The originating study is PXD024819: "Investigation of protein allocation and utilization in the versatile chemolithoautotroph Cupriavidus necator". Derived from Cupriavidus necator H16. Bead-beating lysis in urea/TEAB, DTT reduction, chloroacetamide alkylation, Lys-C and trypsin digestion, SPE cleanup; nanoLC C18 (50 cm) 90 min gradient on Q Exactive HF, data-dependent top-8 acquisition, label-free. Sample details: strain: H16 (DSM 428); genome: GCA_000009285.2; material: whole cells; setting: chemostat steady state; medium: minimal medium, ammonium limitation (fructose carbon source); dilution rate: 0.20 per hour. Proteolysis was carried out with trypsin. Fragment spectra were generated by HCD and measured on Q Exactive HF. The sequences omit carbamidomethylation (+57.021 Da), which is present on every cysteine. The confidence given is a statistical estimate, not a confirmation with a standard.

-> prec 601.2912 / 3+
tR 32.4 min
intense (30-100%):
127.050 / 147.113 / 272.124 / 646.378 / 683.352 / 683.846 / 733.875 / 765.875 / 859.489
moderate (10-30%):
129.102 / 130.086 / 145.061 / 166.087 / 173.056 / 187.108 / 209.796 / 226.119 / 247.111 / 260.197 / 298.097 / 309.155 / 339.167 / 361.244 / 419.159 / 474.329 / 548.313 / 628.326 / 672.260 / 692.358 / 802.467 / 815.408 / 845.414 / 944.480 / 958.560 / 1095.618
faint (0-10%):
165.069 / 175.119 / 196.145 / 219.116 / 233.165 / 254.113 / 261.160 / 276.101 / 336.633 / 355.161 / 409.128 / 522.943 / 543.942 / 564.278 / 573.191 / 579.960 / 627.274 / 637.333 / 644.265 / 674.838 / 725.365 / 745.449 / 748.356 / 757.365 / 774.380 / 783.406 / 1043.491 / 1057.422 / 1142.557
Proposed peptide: GDVM[+15.9949]QCHVGGVGDLTIK
Certainty: 99%
Mods: oxidation on M4
Chemical formula: C74H124N22O26S2
Explained intensity: 71%
Bond coverage: 14 of 16
Source protein: FAA hydrolase family protein (H16_A0361, Q0KEQ9)
Species: Cupriavidus necator
Residues the ladder does not order: G1-D2, G12-D13
Peak labels: y1-H2O+ = 129.102, y1-NH3+ = 130.086, a2+ = 145.061, y1+ = 147.113, b2+ = 173.056, VM[+15.9949]-CO internal = 219.116, VM[+15.9949] internal = 247.111, b3-H2O+ = 254.113, y2+ = 260.197, b3+ = 272.124, M[+15.9949]Q internal = 276.101, CH internal = 298.097, b4-CH4SO+ = 355.161, y3+ = 361.244, b4+ = 419.159, y4+ = 474.329, y15+++ = 543.942, y11++ = 548.313, M[+15.9949]QCH internal = 573.191, prec-CH4SO+++ = 579.960, y12++ = 628.326, y6+ = 646.378, y13-H2O++ = 683.352, y13-NH3++ = 683.846, y13++ = 692.358, y14-CH4SO++ = 733.875, y7+ = 745.449, y14-NH3++ = 757.365, y14++ = 765.875, y15-CH4SO++ = 783.406, y8+ = 802.467, y15++ = 815.408, y9+ = 859.489, y10+ = 958.560, b10+ = 1057.422, y11+ = 1095.618